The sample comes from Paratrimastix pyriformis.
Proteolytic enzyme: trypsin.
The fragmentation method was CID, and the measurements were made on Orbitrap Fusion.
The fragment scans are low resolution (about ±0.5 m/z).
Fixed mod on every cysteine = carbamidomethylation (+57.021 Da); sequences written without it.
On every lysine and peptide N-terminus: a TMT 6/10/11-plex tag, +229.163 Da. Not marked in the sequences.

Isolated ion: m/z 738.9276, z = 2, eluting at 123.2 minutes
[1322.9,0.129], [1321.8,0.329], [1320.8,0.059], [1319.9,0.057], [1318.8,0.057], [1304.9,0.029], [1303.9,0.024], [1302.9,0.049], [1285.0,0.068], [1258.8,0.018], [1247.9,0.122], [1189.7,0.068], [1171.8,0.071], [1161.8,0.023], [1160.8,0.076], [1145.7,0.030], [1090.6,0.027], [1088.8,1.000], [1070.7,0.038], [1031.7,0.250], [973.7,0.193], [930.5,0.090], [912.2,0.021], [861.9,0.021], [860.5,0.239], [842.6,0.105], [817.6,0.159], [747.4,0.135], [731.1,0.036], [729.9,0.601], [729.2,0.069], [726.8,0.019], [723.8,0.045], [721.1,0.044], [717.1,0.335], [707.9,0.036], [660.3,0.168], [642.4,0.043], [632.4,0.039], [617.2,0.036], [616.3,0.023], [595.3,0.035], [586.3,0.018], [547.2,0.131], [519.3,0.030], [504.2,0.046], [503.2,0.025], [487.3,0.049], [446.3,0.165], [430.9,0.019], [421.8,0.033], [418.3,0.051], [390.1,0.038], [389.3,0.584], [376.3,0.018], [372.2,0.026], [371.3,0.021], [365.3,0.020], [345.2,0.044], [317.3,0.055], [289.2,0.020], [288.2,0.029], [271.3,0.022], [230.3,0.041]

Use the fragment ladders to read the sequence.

For precursor m/z 738.9276 and charge 2+: neutral mass 1475.841 Da.

y ladder (C-terminus first), start = water + proton (19.018):
y2 288.2: +269.2 = possibly L/I + R (order not shown)
y3 389.3: +101.1 = T
y4 504.2: +114.9 = D
y 817.6: +313.4 = a gap that this step does not resolve
y 930.5: +112.9 = L/I
y 1031.7: +101.2 = T
y 1160.8: +129.1 = E
Step from the last y ion to MH+: 316.0 = S with the terminal +229.16

b ions in order from the N-terminus, measured from a proton (1.007):
b1 317.3: +316.3 = S with the terminal +229.16
b2 446.3: +129.0 = E
b3 547.2: +100.9 = T
b4 660.3: +113.1 = L/I
b5 747.4: +87.1 = S
b6 860.5: +113.1 = L/I
b7 973.7: +113.2 = L/I
b8 1088.8: +115.1 = D
b9 1189.7: +100.9 = T
b10 1302.9: +113.2 = L/I
Difference between MH+ less water and the last b ion: 155.9 = R

The assignment is SETLSLLDTLR, and calculation gives its mass as 1475.840 Da. The ladders do not distinguish L from I.

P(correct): 99%
What each peak is:
  271.3 y2-NH3
  288.2 y2
  317.3 b1
  371.3 y3-H2O
  372.2 y3-NH3
  389.3 y3
  390.1 y3 iso1
  418.3 a2
  446.3 b2
  487.3 y4-NH3
  504.2 y4
  519.3 a3
  547.2 b3
  632.4 a4
  642.4 b4-H2O
  660.3 b4
  729.9 prec-H2O++
  747.4 b5
  817.6 y7
  842.6 b6-H2O
  860.5 b6
  930.5 y8
  973.7 b7
  1031.7 y9
  1070.7 b8-H2O
  1088.8 b8
  1160.8 y10
  1161.8 y10 iso1
  1171.8 b9-H2O
  1189.7 b9
  1302.9 b10
  1303.9 b10 iso1